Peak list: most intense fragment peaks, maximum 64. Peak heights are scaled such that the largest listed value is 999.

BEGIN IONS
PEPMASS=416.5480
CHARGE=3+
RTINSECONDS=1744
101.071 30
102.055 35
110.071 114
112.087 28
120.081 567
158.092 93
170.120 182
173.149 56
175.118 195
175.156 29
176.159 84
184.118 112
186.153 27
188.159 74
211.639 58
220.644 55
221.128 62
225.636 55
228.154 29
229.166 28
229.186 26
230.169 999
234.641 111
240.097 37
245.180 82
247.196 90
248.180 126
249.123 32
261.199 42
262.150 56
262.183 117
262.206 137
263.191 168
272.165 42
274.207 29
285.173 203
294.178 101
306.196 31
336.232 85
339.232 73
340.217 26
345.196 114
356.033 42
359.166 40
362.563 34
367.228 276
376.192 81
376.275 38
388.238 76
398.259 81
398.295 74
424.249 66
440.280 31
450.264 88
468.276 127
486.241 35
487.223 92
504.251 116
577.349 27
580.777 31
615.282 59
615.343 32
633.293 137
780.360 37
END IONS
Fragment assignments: 175.118 y1 +R | 262.150 y2 +S | 376.192 y3 +N | 504.251 y4 +Q | 633.293 y5 +E | 780.360 y6 +F | 367.228 b1 +[+229.1629]-H | 184.118 b1++ | 468.276 b2 +T | 234.641 b2++ | 615.343 b3 +F | 158.092 y1-NH3 | 359.166 y3-NH3 | 486.241 y4-H2O | 487.223 y4-NH3 | 615.282 y5-H2O | 450.264 b2-H2O | 225.636 b2-H2O++ | 339.232 a1 | 440.280 a2 | 221.128 int TF-CO | 249.123 int TF | 101.071 imm(Q) | 102.055 imm(E) | 110.071 imm(H) | 112.087 imm(R-NH3) | 120.081 imm(F) | 230.169 cleaved tag
Best candidate: [+229.1629]-HTFEQNSR
Probability: 0.99
Formula: C50[13C]4H83N16[15N]O17
Calculated monoisotopic mass: 1246.6257 Da
Precursor error: -2.9 ppm
Matched intensity: 59%
Observed mass: 1246.622 Da
Residues whose order the peaks leave open: none

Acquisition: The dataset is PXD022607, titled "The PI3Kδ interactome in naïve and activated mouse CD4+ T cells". Organism(s): Mus musculus. Affinity purification of biotin-tagged PI3K p110δ from primary mouse CD4+ T cells, compared with control purifications from BirA-only mice, identifies the p110δ interactome. Purifications from unstimulated and TCR-stimulated cells were compared, and the interactome of naïve CD4+ T cells was compared with that of IL-2-expanded T cell blasts. Three independent experiments were TMT10plex-labelled and pooled. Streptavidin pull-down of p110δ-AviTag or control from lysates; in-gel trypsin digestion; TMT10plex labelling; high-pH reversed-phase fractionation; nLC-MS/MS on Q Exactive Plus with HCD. Sample conditions: material: CD4+ T cell blasts; extract: streptavidin affinity purification; mixed: p110δ-AviTag vs control pull-down, unstimulated vs TCR-stimulated. enzyme=trypsin. Fragmentation was carried out by HCD, with Q Exactive Plus as the instrument.